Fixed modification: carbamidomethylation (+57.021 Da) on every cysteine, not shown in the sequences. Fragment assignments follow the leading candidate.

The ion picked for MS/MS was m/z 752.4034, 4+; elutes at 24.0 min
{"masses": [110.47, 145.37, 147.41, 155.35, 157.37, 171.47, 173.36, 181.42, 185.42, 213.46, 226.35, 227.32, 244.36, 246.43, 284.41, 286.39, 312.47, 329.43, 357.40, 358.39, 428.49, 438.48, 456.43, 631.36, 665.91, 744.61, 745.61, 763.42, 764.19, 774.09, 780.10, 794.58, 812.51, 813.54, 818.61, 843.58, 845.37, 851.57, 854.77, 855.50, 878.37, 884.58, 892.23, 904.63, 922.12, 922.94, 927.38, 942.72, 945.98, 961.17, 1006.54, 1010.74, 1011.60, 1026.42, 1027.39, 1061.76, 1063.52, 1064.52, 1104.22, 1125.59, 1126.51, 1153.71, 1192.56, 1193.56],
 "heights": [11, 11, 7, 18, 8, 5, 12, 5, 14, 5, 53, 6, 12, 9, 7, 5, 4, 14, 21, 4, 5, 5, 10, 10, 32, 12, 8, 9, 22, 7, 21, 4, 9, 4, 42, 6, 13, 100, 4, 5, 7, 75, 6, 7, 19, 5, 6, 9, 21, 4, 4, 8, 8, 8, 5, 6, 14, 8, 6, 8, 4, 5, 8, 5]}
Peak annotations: y1 +K = 147.41 | y2 +V = 246.43 | y6 = 631.36 | y7 +L = 744.61 | y8 +V = 843.58 | y10 +GY = 1063.52 | y17^2+ = 892.23 | y18^2+ +T = 942.72 | y20^2+ +TH = 1061.76 | y22^2+ +GA = 1125.59 | y23^3+ +S = 780.10 | y25^3+ +VD = 851.57 | y26^3+ +V = 884.58 | y27^3+ +L = 922.12 | y28^3+ +A = 945.98 | b3 +ATA = 244.36 | b4 +L = 357.40 | b5 +V = 456.43 | b2-H2O = 155.35 | b3-H2O = 226.35 | b5-H2O = 438.48 | a2 = 145.37 | a4 = 329.43 | b2 or y3^2+ = 173.36 | imm(H) = 110.47 | b4 isotope = 358.39 | y10 isotope = 1064.52
Rank 1: ATALVVDSGATHTSAVPVHEGYVLSQAVVK [99%]
PTMs: none
Molecular formula: C133H216N36O43
From protein: Brahma associated protein 55kD (Bap55, Q7K012)
Residues: 170-199

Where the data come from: Species listed for the study: Drosophila melanogaster and Homo sapiens. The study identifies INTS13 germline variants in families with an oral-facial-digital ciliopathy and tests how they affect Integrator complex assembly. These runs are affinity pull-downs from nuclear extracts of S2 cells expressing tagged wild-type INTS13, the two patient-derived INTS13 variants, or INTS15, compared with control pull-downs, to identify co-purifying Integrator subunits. Sample details: strain: S2. Cleaved with trypsin. For these measurements the instrument was Orbitrap Fusion. Fragment tolerance: 0.5 m/z.